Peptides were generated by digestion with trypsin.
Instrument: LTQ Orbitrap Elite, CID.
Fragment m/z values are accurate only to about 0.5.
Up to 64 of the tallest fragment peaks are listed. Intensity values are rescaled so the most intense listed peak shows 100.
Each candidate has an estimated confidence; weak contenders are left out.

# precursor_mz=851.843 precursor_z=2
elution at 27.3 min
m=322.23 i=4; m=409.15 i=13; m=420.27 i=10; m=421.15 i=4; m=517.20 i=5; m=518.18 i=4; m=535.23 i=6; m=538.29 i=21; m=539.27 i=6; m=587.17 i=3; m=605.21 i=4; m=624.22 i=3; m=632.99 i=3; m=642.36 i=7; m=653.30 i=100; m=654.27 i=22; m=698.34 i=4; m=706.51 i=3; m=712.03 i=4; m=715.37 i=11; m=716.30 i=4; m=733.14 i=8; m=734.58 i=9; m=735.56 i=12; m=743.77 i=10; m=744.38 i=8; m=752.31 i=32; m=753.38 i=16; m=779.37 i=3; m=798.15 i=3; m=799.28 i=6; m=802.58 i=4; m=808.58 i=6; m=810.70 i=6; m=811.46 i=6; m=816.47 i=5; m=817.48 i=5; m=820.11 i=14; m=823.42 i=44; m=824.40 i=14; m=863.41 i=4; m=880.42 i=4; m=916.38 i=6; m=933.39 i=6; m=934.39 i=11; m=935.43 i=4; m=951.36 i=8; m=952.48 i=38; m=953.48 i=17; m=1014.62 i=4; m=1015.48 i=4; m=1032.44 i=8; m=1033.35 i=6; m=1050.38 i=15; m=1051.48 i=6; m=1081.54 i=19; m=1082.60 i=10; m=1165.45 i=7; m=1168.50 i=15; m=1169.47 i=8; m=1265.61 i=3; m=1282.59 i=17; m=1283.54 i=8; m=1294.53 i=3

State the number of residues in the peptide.
It has 15 residues.

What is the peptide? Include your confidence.
SEGM[Oxidation]NSEEAVDESFR
Confidence: very likely, 90%

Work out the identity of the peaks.
y2 (322.23); y3 (409.15); b4 (421.15); b5-H2O (517.20); b5 (535.23); y4 (538.29); y4 M+1 (539.27); b6-NH3 (605.21); y5 (653.30); y5 M+1 (654.27); y12²⁺ (715.37); y13²⁺ (743.77); y6 (752.31); y6 M+1 (753.38); y7 (823.42); y7 M+1 (824.40); b8-NH3 (863.41); b8 (880.42); b9-H2O (933.39); b9-NH3 or y8-H2O (934.39); b9 (951.36); y8 (952.48); y8 M+1 (953.48); b10-H2O (1032.44); b10 (1050.38); b10 M+1 (1051.48); y9 (1081.54); y9 M+1 (1082.60); b11 (1165.45); y10 (1168.50); y10 M+1 (1169.47); y11-NH3 (1265.61); y11 (1282.59); y11 M+1 (1283.54); b12 (1294.53)